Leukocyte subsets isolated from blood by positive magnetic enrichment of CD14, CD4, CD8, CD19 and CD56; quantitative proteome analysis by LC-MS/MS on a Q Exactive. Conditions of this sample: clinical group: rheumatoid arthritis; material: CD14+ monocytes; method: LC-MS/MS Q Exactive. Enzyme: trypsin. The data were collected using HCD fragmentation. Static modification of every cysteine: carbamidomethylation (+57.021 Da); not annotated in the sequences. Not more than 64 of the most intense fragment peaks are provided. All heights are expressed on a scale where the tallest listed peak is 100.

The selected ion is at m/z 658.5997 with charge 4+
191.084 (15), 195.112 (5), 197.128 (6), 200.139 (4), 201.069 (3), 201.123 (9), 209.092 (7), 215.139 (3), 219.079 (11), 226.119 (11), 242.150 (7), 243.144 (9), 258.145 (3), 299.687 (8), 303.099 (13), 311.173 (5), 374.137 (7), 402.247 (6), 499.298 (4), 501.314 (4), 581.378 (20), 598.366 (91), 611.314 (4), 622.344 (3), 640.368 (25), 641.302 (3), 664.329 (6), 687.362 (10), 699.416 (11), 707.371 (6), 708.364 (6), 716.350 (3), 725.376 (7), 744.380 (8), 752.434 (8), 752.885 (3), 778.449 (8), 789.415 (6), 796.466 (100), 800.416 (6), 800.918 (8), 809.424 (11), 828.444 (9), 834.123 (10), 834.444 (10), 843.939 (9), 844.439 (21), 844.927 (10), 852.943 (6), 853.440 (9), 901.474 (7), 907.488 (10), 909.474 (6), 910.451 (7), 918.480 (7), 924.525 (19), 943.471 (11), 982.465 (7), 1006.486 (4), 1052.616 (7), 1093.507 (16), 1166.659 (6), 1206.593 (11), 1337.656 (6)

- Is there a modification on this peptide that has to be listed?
  Nope.

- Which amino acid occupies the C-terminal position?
  Arginine, R.

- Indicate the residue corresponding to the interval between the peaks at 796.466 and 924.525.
  For a gap of 128.059, the match is glutamine (Q), with residue mass 128.059.

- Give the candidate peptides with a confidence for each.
  MSLNERFTNMLKNKQPTPVNIR
Reliability: 99%
Next best: none found

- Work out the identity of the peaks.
  191.084 -> a2, 197.128 -> internal-PV, 201.069 -> b2-H2O, 201.123 -> internal-SL, 219.079 -> b2, 226.119 -> internal-QP, 243.144 -> internal-KN, 299.687 -> y5++, 311.173 -> internal-PVN, 402.247 -> y3, 499.298 -> internal-KNKQ, 501.314 -> y4, 598.366 -> y5, 699.416 -> y6, 778.449 -> y7-H2O, 796.466 -> y7, 834.123 -> y21+++, 907.488 -> y8-NH3, 909.474 -> b15-H2O++, 918.480 -> b15++, 924.525 -> y8, 1052.616 -> y9, 1093.507 -> b9, 1166.659 -> y10, 1337.656 -> b11

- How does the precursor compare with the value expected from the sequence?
  Theoretical m/z = 658.6019, thus error = -3.3 ppm.

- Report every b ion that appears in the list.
  b2, b9, b11 and b15.

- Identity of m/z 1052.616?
  m/z 1052.616 is identified as y9, representing the last 9 residues (KQPTPVNIR), charge 1+.

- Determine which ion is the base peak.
  You are looking at y7 at m/z 796.466, which corresponds to the last 7 residues (PTPVNIR), charge 1+.